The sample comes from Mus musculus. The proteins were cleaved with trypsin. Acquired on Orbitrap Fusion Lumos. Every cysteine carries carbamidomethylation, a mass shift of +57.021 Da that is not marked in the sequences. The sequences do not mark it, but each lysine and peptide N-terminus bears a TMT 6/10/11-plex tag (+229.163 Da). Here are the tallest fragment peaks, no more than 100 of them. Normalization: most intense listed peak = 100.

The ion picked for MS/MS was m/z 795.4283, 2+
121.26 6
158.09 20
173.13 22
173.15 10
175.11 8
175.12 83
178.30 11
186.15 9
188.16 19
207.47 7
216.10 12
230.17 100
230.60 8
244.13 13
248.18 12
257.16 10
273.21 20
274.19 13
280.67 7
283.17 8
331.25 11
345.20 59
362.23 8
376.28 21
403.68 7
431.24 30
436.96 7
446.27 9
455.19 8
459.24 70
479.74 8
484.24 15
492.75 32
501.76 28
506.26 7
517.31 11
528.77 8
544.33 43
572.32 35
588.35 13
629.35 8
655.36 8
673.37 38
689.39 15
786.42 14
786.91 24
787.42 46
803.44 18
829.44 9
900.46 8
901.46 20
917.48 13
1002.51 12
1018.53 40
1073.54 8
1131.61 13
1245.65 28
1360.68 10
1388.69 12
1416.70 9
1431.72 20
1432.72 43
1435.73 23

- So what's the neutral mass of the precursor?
  Neutral mass: 1588.842 Da; formula: (m/z − 1.00728) × 2.

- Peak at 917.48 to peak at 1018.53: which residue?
  A gap of 101.05 fits threonine (T), residue mass 101.05.

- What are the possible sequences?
  DNITNNTAAATVR [0.99]

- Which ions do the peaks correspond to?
  y1-17 158.09
y1 175.12
internal TN 216.10
cleaved tag 230.17
internal TAA 244.13
y2-17 257.16
y2 274.19
b1 345.20
a2 431.24
y4 446.27
b2 459.24
y5 517.31
a3 544.33
b3 572.32
y6 588.35
b4-18 655.36
b4 673.37
y7 689.39
precursor-18(2+) 786.42
precursor-17(2+) 786.91
b5 787.42
y8 803.44
y9-17 900.46
b6 901.46
y9 917.48
b7 1002.51
y10 1018.53
b8 1073.54
y11 1131.61
y12 1245.65

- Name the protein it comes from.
  Protein MON2 homolog (Mon2, Q80TL7), residues 158 to 170.

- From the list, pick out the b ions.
  b1, b2, b3, b4, b5, b6, b7 and b8.

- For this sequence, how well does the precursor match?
  Calculation gives m/z 795.4259, hence an error of +3.1 ppm.